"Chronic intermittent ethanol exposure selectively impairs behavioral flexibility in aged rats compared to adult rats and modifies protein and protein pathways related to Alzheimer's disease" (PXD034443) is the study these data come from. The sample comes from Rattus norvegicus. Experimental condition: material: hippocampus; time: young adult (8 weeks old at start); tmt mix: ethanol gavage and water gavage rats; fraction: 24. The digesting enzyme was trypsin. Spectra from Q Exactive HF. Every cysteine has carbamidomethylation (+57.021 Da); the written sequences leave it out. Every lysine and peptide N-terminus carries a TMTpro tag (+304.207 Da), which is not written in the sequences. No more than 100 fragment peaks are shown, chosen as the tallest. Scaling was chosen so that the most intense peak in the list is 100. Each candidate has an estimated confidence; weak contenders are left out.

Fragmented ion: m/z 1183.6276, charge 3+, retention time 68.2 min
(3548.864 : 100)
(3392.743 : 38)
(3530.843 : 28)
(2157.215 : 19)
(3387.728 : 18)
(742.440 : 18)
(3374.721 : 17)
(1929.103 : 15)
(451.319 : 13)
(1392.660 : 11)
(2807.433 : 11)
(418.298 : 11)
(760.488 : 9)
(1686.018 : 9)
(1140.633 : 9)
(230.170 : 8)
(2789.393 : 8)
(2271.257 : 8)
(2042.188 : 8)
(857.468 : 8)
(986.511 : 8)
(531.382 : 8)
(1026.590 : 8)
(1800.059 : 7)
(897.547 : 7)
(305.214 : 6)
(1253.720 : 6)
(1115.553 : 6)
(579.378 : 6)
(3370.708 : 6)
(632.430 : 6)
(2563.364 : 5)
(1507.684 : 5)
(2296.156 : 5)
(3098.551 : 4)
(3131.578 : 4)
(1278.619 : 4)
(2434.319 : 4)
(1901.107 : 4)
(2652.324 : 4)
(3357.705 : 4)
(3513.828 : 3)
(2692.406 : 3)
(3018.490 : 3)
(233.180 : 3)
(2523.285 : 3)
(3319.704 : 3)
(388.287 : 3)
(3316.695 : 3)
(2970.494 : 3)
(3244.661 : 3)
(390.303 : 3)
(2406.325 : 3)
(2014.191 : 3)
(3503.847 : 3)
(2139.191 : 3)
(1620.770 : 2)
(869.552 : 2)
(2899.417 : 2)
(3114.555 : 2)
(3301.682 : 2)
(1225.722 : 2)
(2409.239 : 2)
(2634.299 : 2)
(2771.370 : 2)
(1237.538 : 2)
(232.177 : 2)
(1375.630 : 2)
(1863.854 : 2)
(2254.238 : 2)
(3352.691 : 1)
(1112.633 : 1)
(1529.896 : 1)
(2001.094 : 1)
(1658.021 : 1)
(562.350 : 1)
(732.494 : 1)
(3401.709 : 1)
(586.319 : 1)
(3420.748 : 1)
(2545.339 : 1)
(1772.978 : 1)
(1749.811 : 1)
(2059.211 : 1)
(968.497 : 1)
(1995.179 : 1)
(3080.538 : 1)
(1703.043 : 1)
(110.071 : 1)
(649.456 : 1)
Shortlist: {"LLTQHENIKNEIDNYEEDYQK": "almost certain, 99%"}
Modified residues: only the fixed ones | Molecular formula: C138[13C]21H249N33[15N]6O51 | Precursor mass error: -0.2 ppm | Bonds covered: 20 of 20 | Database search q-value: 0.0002 | Species: Rattus norvegicus | Order not fixed by the main ion series: none
Fragment assignments:
110.071,imm H
305.214,whole tag
390.303,a1
418.298,b1
451.319,y1
531.382,b2
562.350,y2-NH3
579.378,y2
632.430,b3
732.494,a4
742.440,y3
760.488,b4
857.468,y4
869.552,a5
897.547,b5
968.497,y5-H2O
986.511,y5
1026.590,b6
1112.633,a7
1115.553,y6
1140.633,b7
1225.722,a8
1253.720,b8
1278.619,y7
1375.630,y8-NH3
1392.660,y8
1507.684,y9
1620.770,y10
1658.021,a9
1686.018,b9
1749.811,y11
1800.059,b10
1863.854,y12
1901.107,a11
1929.103,b11
2014.191,a12
2042.188,b12
2139.191,b13-H2O
2157.215,b13
2254.238,b14-NH3
2271.257,b14
2296.156,y13
2406.325,a15
2409.239,y14
2434.319,b15
2523.285,y15
2545.339,b16-H2O
2563.364,b16
2634.299,y16-H2O
2652.324,y16
2692.406,b17
2771.370,y17-H2O
2789.393,y17
2807.433,b18
2899.417,y18-H2O
2970.494,b19
3018.490,y19
3080.538,b20-H2O
3098.551,b20
3114.555,y20-NH3
3131.578,y20
3548.864,p